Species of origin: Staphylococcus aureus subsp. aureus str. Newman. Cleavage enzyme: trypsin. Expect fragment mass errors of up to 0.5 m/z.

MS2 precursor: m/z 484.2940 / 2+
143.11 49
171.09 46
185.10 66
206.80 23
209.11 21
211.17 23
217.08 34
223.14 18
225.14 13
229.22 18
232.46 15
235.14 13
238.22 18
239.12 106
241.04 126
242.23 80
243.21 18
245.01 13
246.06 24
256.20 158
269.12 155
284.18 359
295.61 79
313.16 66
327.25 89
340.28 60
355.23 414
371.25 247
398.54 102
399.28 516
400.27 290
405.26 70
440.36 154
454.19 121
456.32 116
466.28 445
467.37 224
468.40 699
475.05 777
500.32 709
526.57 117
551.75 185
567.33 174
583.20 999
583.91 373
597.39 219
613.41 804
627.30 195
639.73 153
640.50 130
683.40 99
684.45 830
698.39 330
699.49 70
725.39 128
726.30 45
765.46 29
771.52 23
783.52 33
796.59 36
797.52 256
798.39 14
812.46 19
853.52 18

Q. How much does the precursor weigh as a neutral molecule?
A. By the relation M = (m/z − 1.00728) × 2, M is 966.573 Da.

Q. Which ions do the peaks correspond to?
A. y1 at 185.10, y3 at 371.25, y4 at 500.32, y5 at 613.41, y6 at 684.45, y7 at 797.52, y7²⁺ at 399.28, b2 at 171.09, b4 at 355.23, b5 at 468.40, b6 at 597.39, b8 at 783.52, b8-H2O at 765.46, a2 at 143.11, a3 at 256.20, a4 at 327.25, a5 at 440.36, y2 or b3 at 284.18, precursor-H2O²⁺ at 475.05, y7+i at 798.39

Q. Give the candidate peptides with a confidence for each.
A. GLLAIESVR(+10.01)
Est. probability: 0.99

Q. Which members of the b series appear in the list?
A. b2, b4, b5, b6 and b8.

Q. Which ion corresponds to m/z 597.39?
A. The peak at m/z 597.39 is the ion b6, which here means the first 6 residues (GLLAIE), charge 1+.

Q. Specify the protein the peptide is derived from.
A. Putative dipeptidase SAV1751 (SAV1751, Q7A2R1), residues 19 to 27.

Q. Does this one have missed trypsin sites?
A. None present.